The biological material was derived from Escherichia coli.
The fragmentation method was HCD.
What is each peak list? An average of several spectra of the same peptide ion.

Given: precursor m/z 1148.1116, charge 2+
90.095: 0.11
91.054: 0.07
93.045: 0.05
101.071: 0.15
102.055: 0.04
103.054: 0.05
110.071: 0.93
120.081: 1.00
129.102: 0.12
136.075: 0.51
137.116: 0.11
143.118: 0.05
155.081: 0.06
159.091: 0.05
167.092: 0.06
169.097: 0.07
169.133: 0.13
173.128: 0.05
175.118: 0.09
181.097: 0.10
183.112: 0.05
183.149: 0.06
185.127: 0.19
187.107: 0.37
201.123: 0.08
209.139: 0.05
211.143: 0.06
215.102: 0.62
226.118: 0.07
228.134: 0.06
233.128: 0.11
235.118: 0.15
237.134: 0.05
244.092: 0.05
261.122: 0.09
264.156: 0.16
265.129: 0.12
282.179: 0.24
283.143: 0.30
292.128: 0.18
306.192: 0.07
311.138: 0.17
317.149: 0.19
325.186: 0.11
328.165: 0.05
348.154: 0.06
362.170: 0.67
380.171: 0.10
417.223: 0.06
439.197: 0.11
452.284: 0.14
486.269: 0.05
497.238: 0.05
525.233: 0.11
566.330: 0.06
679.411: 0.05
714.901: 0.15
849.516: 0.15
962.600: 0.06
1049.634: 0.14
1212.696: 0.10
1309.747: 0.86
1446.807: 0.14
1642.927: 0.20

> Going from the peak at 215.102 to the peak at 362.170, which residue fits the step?
They sit 147.068 apart, and that matches phenylalanine (F) (residue mass 147.068).

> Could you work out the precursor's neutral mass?
2294.209 Da, found by subtracting 1.00728 from the m/z and multiplying the difference by 2.

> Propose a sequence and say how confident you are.
DVFYQPVHPYSIGLLNAVPR[Label:13C(6)15N(4)]
Confidence: 99%

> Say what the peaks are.
185.13 is y1 +R[Label:13C(6)15N(4)], 282.18 is y2 +P, 452.28 is y4 +AV, 566.33 is y5 +N, 679.41 is y6 +L, 849.52 is y8 +GL, 962.60 is y9 +I, 1049.63 is y10 +S, 1212.70 is y11 +Y, 1309.75 is y12 +P, 1446.81 is y13 +H, 1642.93 is y15 +PV, 215.10 is b2 +DV, 362.17 is b3 +F, 525.23 is b4 +Y, 714.90 is y13-H2O++, 187.11 is a2, 497.24 is a4, 173.13 is int(SI-CO), 183.11 is int(SI-H2O), 201.12 is int(SI), 209.14 is int(VH-CO), 226.12 is int(QP), 228.13 is int(LN), 233.13 is int(PY-CO), 235.12 is int(HP), 237.13 is int(VH), 261.12 is int(PY), 283.14 is int(FY-CO), 292.13 is int(YQ), 311.14 is int(FY), 325.19 is int(QPV), 348.15 is int(PYS), 439.20 is int(FYQ), 101.07 is immonium Q, 110.07 is immonium H, 120.08 is immonium F, 136.08 is immonium Y

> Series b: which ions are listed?
b2, b3 and b4.